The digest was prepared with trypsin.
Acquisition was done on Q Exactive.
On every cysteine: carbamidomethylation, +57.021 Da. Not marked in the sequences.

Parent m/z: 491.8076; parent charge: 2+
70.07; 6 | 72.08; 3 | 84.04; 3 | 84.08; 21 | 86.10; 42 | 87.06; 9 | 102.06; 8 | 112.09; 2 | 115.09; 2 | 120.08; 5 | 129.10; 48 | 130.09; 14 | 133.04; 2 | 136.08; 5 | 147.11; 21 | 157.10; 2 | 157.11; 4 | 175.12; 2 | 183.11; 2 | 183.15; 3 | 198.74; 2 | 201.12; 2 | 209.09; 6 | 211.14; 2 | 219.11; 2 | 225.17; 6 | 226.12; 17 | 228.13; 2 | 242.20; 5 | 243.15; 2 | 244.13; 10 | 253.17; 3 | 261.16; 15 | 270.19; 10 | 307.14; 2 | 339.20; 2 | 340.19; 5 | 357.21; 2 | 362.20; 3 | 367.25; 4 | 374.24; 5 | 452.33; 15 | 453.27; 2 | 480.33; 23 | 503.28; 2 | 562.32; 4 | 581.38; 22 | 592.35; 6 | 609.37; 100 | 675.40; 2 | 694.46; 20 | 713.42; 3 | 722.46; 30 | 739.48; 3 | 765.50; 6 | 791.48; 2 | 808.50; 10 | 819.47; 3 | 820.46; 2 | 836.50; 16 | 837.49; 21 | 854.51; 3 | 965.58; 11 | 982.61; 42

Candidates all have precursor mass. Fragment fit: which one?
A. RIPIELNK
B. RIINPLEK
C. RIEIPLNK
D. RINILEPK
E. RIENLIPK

A, i.e. RIPIELNK. Match counts for b and y ions: 12 for A, 5 for B, 9 for C, 5 for D and 5 for E.

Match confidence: very high, 99%
Annotation:
70.07 → imm. P
84.04 → imm. E-H2O
84.08 → imm. K-NH3
86.10 → imm. L/I
87.06 → imm. N
102.06 → imm. E
112.09 → imm. R-NH3
129.10 → y1-H2O
130.09 → y1-NH3
147.11 → y1
183.15 → int IP-CO
211.14 → int IP
228.13 → int LN
242.20 → a2
243.15 → y2-H2O
244.13 → y2-NH3
253.17 → b2-NH3
261.16 → y2
270.19 → b2
340.19 → int PIE
357.21 → y6^2
367.25 → b3
374.24 → y3
452.33 → a4
453.27 → int IPIE
480.33 → b4
503.28 → y4
581.38 → a5
592.35 → b5-NH3
609.37 → b5
694.46 → a6
713.42 → y6
722.46 → b6
808.50 → a7
819.47 → b7-NH3
836.50 → b7
982.61 → parent